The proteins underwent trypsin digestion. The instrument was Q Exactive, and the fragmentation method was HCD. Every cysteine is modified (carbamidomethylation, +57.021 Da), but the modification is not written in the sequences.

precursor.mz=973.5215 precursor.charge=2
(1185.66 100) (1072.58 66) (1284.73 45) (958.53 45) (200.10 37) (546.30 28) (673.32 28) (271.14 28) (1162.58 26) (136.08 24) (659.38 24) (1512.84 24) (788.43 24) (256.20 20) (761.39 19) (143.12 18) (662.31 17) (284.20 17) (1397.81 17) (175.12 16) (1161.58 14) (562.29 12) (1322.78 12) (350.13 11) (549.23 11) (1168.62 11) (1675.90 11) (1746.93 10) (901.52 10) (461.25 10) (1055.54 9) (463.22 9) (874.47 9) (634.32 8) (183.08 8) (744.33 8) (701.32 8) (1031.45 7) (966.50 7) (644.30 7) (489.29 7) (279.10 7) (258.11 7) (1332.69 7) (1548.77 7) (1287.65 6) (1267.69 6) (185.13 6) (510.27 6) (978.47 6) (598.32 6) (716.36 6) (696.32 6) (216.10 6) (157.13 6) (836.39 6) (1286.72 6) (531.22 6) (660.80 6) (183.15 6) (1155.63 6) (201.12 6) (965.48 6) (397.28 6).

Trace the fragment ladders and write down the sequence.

The precursor sits at m/z 973.5215 with charge 2+, so the neutral mass is 1945.028 Da.

Series: y; read from: C-terminus; start: water plus a proton (19.018):
y1 175.12: +156.10 = R
y ion 546.30: +371.18 = an unassigned stretch
y ion 659.38: +113.08 = L/I
y ion 788.43: +129.05 = E
y ion 901.52: +113.09 = L/I
y ion 958.53: +57.01 = G
y ion 1072.58: +114.05 = N
y ion 1185.66: +113.08 = L/I
y ion 1284.73: +99.07 = V
y ion 1397.81: +113.08 = L/I
y ion 1512.84: +115.03 = D
y ion 1675.90: +163.06 = Y
y ion 1746.93: +71.03 = A
Subtracting the last y ion from MH+: 199.11 = a gap, perhaps A + Q

b ladder from the N-terminus, baseline proton = 1.007:
b2 200.10: +199.09 = a gap, perhaps A + Q
b3 271.14: +71.04 = A
b5 549.23: +278.09 = a gap, perhaps D + Y, or F + M, or M + M(+15.99)
b6 662.31: +113.08 = L/I
b7 761.39: +99.08 = V
b8 874.47: +113.08 = L/I
b ion 1287.65: +413.18 = an unassigned stretch

Putting the steps together: <gap 199.09>AYDLVLNGLEL<gap 371.18>R. This is not a full sequence. Mass does not tell L from I, so L stands for either.

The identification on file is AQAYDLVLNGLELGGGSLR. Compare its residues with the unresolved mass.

The gap of 199.09 is AQ, calculated 199.096.
The gap of 371.18 is GGGSL, calculated 371.180.
The whole peptide comes to 1945.027 Da, against 1945.028 measured.

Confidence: 0.99
Labelled peaks: 136.08 = imm Y, 175.12 = y1+, 183.08 = b2-NH3+, 200.10 = b2+, 201.12 = internal-SL, 271.14 = b3+, 279.10 = internal-YD, 350.13 = internal-AYD, 463.22 = internal-AYDL, 531.22 = b5-H2O+, 546.30 = y6+, 549.23 = b5+, 644.30 = b6-H2O+, 659.38 = y7+, 662.31 = b6+, 761.39 = b7+, 788.43 = y8+, 874.47 = b8+, 901.52 = y9+, 958.53 = y10+, 1055.54 = y11-NH3+, 1072.58 = y11+, 1168.62 = y12-NH3+, 1185.66 = y12+, 1267.69 = y13-NH3+, 1284.73 = y13+, 1287.65 = b12+, 1397.81 = y14+, 1512.84 = y15+, 1675.90 = y16+, 1746.93 = y17+